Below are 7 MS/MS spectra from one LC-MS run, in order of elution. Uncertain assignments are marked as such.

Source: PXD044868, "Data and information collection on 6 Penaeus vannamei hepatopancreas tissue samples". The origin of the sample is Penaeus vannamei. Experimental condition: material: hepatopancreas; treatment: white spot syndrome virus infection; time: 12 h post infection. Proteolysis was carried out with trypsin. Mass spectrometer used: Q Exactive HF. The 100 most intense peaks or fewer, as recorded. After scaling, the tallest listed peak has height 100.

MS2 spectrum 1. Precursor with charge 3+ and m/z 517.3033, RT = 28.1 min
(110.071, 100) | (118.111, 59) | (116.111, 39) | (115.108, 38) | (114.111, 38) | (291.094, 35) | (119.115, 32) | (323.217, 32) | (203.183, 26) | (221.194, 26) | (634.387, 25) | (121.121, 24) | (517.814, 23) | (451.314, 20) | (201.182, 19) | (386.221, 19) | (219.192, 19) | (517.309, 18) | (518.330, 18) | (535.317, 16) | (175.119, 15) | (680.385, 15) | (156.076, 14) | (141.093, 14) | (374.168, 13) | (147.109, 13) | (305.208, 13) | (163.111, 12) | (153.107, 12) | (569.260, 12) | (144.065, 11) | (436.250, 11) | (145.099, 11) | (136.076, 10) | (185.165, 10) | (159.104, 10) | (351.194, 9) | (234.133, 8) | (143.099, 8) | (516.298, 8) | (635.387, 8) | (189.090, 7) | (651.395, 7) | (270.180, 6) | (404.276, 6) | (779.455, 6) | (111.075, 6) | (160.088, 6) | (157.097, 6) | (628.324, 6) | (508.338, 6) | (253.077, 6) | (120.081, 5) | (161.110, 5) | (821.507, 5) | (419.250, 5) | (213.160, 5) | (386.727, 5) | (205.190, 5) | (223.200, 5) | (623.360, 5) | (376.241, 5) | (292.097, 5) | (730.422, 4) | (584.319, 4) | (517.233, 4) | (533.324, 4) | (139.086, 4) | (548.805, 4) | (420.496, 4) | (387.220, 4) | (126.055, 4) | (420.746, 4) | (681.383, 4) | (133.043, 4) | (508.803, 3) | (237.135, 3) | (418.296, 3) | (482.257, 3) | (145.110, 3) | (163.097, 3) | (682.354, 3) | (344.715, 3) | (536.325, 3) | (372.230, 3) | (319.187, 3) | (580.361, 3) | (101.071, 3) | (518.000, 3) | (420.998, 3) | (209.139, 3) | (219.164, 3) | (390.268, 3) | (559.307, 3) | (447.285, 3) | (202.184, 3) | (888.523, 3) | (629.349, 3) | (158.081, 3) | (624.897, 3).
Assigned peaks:
y(1) 451.314
y(3) 623.360
y(4) 680.385
y(5) 779.455
b(1) 436.250
b(2) 535.317
b(3) 634.387
b(4)^2 386.221
imm. H 110.071
reporter ion 114.111
reporter ion 115.108
reporter ion 116.111
reporter ion 118.111
reporter ion 119.115
reporter ion 121.121
imm. H 13C 111.075
b(2) 13C 536.325
b(3) 13C 635.387
y(4) 13C 681.383
Peptide candidates:
* [iTRAQ8plex]-MVVHVGGDK[iTRAQ8plex] (0.99)
Modified residues: an iTRAQ 8-plex tag on the N-terminus and an iTRAQ 8-plex tag on K9 | Matched intensity: 42% | Taxon: Penaeus vannamei | Neutral mass: 1548.888 Da | Cleavage: one end was not made by the enzyme

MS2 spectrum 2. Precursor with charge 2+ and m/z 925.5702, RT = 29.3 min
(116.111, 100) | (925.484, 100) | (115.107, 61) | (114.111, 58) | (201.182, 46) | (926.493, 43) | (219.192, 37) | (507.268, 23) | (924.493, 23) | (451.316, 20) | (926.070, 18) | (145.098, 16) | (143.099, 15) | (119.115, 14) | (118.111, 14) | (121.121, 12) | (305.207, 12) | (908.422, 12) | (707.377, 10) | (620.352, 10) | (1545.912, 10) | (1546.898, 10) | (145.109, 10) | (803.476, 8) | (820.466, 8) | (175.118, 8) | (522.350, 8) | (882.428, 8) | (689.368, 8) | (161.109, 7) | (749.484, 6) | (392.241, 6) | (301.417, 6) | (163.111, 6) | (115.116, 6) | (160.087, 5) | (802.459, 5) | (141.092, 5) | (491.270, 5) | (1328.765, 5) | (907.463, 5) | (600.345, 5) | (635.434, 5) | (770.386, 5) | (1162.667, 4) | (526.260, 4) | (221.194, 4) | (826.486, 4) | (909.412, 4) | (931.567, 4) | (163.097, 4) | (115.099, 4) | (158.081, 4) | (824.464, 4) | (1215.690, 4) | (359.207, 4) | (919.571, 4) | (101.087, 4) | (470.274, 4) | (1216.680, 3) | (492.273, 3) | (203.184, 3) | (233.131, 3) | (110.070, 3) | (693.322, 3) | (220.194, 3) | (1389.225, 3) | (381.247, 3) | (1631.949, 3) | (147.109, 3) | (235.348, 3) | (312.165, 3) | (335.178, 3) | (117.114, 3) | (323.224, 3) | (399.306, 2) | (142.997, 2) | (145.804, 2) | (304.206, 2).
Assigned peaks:
y(1) 451.316
y(2) 522.350
y(3) 635.434
y(4) 749.484
y(6) 919.571
y(8) 1162.667
y(10)^2 826.486
b(5) 803.476
b(6) 931.567
b(9) 1215.690
b(10) 1328.765
cleaved tag 305.207
reporter ion 114.111
reporter ion 115.107
reporter ion 115.116
reporter ion 116.111
reporter ion 117.114
reporter ion 118.111
reporter ion 119.115
reporter ion 121.121
Peptide candidates:
* VVGK[iTRAQ8plex]DQGLNLAK[iTRAQ8plex] (0.90)
Modified residues: an iTRAQ 8-plex tag on K4 and an iTRAQ 8-plex tag on K12 | Matched intensity: 38% | Neutral mass: 1849.126 Da

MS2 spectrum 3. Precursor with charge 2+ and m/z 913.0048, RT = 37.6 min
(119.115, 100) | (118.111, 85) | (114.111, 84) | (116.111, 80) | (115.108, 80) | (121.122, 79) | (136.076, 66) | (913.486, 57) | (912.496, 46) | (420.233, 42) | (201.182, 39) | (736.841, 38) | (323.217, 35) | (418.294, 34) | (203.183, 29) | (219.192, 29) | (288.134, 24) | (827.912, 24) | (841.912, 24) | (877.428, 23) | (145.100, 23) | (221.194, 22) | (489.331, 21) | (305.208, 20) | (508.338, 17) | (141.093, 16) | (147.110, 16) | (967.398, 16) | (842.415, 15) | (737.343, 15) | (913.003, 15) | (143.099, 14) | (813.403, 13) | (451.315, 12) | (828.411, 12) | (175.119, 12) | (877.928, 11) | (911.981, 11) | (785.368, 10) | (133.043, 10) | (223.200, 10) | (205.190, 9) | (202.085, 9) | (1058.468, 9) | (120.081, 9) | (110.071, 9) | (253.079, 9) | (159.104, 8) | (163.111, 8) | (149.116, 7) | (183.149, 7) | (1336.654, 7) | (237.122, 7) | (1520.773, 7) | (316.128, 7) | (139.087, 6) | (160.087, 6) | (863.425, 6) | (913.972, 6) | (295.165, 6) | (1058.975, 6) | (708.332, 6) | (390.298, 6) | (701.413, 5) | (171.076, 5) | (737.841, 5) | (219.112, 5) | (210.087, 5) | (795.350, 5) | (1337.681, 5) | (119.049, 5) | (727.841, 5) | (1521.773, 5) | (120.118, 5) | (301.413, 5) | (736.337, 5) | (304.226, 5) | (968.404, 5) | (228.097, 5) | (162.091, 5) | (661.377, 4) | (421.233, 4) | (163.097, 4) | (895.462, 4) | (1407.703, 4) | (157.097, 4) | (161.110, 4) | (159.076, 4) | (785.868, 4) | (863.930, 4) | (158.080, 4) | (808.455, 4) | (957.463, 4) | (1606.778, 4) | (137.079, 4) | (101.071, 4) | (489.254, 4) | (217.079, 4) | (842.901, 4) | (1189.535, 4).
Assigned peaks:
y(1) 451.315
y(2) 508.338
y(9) 1336.654
y(10) 1407.703
b(1) 418.294
b(2) 489.331
b(4) 701.413
a(1) 390.298
precursor^2 913.003
imm. C(cam) 133.043
cleaved tag 305.208
reporter ion 114.111
reporter ion 115.108
reporter ion 116.111
reporter ion 118.111
reporter ion 119.115
reporter ion 120.118
reporter ion 121.122
Peptide candidates:
* [iTRAQ8plex]-IAPDVELC[Carbamidomethyl]DGK[iTRAQ8plex] (0.80)
Neutral mass: 1823.995 Da

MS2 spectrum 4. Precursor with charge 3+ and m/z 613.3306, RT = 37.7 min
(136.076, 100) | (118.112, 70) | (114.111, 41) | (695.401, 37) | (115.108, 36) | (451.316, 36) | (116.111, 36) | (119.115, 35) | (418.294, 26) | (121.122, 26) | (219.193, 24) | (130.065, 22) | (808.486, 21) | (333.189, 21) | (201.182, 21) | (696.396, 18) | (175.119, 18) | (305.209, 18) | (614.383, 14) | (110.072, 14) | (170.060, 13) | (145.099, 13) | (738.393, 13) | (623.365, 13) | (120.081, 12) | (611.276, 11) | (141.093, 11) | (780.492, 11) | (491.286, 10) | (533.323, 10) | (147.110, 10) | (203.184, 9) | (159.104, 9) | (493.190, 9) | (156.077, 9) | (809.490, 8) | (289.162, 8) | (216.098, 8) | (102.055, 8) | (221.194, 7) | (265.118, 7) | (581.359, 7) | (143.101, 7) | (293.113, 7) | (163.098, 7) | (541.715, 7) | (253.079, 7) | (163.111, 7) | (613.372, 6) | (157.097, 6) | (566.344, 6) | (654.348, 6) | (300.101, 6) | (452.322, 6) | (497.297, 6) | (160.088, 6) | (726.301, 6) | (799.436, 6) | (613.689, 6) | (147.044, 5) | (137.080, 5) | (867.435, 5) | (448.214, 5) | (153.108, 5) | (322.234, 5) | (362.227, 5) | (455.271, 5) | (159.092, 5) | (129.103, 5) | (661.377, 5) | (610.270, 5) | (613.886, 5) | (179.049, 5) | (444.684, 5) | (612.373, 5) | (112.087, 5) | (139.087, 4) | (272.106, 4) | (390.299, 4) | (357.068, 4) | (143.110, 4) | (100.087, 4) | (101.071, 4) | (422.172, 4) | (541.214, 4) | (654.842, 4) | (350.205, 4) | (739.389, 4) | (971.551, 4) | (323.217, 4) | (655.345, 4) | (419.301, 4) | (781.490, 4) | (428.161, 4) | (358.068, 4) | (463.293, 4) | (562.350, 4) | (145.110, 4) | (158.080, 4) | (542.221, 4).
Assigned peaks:
y(1) 451.316
y(2) 566.344
y(3) 623.365
y(4) 738.393
y(5) 867.435
b(1) 418.294
b(2) 581.359
b(4) 695.401
b(5) 808.486
b(6) 971.551
a(1) 390.299
a(5) 780.492
imm. E 102.055
imm. Y 136.076
reporter ion 114.111
reporter ion 115.108
reporter ion 116.111
reporter ion 118.112
reporter ion 119.115
reporter ion 121.122
imm. Y 13C 137.080
b(1) 13C 419.301
y(1) 13C 452.322
y(4) 13C 739.389
a(5) 13C 781.490
b(5) 13C 809.490
Peptide candidates:
* [iTRAQ8plex]-LYGGIYEDGDK[iTRAQ8plex] (0.99)
Modified residues: an iTRAQ 8-plex tag on the N-terminus and an iTRAQ 8-plex tag on K11 | Matched intensity: 50% | Taxon: Penaeus vannamei | Neutral mass: 1836.970 Da | Cleavage: one end was not made by the enzyme

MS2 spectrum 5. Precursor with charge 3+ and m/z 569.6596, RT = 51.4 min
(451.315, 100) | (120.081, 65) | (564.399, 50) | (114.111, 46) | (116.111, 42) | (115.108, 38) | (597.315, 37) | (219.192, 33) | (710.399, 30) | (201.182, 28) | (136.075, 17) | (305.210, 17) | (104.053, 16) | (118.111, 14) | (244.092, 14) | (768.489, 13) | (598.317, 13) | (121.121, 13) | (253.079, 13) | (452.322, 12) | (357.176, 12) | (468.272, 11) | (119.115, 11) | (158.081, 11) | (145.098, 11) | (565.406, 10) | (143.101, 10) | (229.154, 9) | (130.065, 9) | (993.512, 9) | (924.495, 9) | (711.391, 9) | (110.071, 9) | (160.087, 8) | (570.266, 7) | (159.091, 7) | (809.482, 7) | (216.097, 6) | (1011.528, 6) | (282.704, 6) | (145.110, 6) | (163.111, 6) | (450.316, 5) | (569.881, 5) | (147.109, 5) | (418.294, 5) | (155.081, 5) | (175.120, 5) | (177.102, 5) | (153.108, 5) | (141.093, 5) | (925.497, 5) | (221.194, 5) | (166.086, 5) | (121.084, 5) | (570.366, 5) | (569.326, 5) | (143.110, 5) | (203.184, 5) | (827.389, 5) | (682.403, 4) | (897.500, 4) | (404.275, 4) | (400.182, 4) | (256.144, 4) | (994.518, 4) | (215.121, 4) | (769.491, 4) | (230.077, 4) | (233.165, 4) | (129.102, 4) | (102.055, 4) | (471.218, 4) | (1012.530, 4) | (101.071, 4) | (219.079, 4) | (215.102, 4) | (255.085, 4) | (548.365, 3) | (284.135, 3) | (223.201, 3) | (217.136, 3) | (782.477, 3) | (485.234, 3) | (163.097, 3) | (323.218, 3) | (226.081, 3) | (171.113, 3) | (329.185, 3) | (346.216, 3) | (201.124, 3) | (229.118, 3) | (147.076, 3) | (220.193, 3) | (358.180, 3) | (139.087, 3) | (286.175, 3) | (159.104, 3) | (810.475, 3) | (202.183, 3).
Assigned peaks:
y(1) 451.315
y(2) 564.399
y(2)^2 282.704
y(4) 782.477
y(5) 897.500
b(1) 468.272
b(2) 597.315
b(3) 710.399
b(4) 809.482
b(5) 924.495
b(6) 1011.528
b(6)-H2O 993.512
a(3) 682.403
precursor^3 569.326
int VD 215.102
int SM 219.079
imm. E 102.055
imm. M 104.053
imm. Y 136.075
cleaved tag 305.210
reporter ion 114.111
reporter ion 115.108
reporter ion 116.111
reporter ion 118.111
reporter ion 119.115
reporter ion 121.121
y(1) 13C 452.322
y(2) 13C 565.406
b(2) 13C 598.317
b(5) 13C 925.497
b(6)-H2O 13C 994.518
b(6) 13C 1012.530
Peptide candidates:
* [iTRAQ8plex]-YEIVDSMLK[iTRAQ8plex] with an M+1 precursor (0.99)
Modified residues: an iTRAQ 8-plex tag on the N-terminus and an iTRAQ 8-plex tag on K9 | Matched intensity: 54% | Taxon: Penaeus vannamei | Neutral mass: 1705.957 Da (M+1 peak)

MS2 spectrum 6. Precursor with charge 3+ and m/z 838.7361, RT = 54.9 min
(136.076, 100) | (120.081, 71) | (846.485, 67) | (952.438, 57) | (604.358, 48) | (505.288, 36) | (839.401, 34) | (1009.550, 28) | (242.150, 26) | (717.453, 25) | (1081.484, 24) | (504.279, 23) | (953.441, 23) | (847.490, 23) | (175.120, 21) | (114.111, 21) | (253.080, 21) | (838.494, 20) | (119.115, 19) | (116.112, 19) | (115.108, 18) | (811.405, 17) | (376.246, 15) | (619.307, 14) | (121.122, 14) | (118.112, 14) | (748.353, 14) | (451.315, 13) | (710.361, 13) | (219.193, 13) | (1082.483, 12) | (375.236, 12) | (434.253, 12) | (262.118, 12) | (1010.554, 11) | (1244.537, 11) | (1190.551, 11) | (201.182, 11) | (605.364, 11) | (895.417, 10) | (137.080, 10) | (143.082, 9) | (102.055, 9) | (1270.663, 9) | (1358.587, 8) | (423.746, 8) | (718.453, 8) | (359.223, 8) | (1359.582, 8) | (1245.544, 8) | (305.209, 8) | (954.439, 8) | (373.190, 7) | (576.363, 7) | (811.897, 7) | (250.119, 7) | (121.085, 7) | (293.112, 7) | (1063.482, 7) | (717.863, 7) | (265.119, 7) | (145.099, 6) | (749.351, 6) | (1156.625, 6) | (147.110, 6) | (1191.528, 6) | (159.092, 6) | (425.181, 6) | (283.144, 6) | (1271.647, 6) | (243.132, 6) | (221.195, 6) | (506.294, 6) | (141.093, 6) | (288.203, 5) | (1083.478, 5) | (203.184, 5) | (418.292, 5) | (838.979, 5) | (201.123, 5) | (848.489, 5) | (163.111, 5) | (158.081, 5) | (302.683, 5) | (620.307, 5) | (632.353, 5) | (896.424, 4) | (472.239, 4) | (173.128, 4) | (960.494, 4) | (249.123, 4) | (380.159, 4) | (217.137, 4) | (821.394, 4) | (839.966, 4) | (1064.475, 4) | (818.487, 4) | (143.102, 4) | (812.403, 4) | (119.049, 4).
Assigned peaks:
y(1) 175.120
y(2) 288.203
y(3) 375.236
y(4) 504.279
y(5) 619.307
y(6) 748.353
y(7) 895.417
y(8) 952.438
y(9) 1081.484
y(10) 1244.537
y(11) 1358.587
b(1) 376.246
b(2) 505.288
b(3) 604.358
b(4) 717.453
b(5) 846.485
b(6) 1009.550
b(7) 1156.625
b(8) 1270.663
y(9)-H2O 1063.482
a(3) 576.363
int SL-CO 173.128
int SL 201.123
int IE 243.132
int FN 262.118
int EY-CO 265.119
int EY 293.112
int YFN 425.181
imm. E 102.055
imm. Y 136.076
reporter ion 114.111
reporter ion 115.108
reporter ion 116.112
reporter ion 118.112
reporter ion 119.115
reporter ion 121.122
imm. Y 13C 137.080
b(2) 13C 506.294
b(3) 13C 605.364
y(5) 13C 620.307
b(4) 13C 718.453
y(6) 13C 749.351
b(5) 13C 847.490
b(5) 13C2 848.489
y(7) 13C 896.424
y(8) 13C 953.441
y(8) 13C2 954.439
b(6) 13C 1010.554
y(9) 13C 1082.483
y(9) 13C2 1083.478
y(10) 13C 1245.544
y(11) 13C 1359.582
Peptide candidates:
* [iTRAQ8plex]-AEVIEYFNYEGFEDESLR (0.99)
Modified residues: an iTRAQ 8-plex tag on the N-terminus | Matched intensity: 65% | Taxon: Penaeus vannamei | Neutral mass: 2513.186 Da | Cleavage: one end was not made by the enzyme

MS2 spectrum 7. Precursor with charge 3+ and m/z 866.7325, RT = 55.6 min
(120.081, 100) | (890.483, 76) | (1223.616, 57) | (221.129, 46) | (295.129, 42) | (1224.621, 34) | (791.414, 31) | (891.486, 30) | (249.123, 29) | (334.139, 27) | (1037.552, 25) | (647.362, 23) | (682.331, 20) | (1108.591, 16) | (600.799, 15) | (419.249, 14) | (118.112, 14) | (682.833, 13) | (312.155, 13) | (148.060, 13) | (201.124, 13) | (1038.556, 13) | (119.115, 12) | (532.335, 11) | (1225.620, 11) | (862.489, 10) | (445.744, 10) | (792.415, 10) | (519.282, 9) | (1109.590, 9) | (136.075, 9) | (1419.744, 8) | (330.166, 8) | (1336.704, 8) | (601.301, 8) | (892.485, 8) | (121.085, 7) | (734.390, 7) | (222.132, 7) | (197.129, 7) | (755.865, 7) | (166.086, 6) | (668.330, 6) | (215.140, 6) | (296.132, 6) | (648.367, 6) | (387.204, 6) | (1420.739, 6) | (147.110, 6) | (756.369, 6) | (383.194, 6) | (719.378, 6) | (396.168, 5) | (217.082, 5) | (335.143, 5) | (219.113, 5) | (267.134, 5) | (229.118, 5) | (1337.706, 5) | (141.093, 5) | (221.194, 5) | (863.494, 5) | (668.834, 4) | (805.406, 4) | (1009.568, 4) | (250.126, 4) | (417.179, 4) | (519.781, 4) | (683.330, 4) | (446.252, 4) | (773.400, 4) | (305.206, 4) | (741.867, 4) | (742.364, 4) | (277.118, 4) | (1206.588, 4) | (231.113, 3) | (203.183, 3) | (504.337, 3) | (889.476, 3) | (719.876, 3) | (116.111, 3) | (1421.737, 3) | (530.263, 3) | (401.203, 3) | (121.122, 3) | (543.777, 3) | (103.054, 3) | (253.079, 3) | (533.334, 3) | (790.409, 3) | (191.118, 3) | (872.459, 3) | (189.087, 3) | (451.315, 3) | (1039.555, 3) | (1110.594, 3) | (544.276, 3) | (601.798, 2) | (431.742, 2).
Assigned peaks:
y(1) 166.086
y(2) 267.134
b(7)^2 543.777
b(8)^2 600.799
b(9)^2 682.331
b(10)^2 755.865
b(11)^2 805.406
y(2)-H2O 249.123
imm. Y 136.075
reporter ion 116.111
reporter ion 118.112
reporter ion 119.115
reporter ion 121.122
y(2)-H2O 13C 250.126
b(7)^2 13C 544.276
b(8)^2 13C 601.301
b(8)^2 13C2 601.798
b(9)^2 13C 682.833
b(9)^2 13C2 683.330
b(10)^2 13C 756.369
Peptide candidates:
* [iTRAQ8plex]-FEGHDPVNYFVLDTDYDTF (0.85)
Modified residues: an iTRAQ 8-plex tag on the N-terminus | Matched intensity: 16% | Taxon: Penaeus vannamei | Neutral mass: 2597.176 Da | Cleavage: one end was not made by the enzyme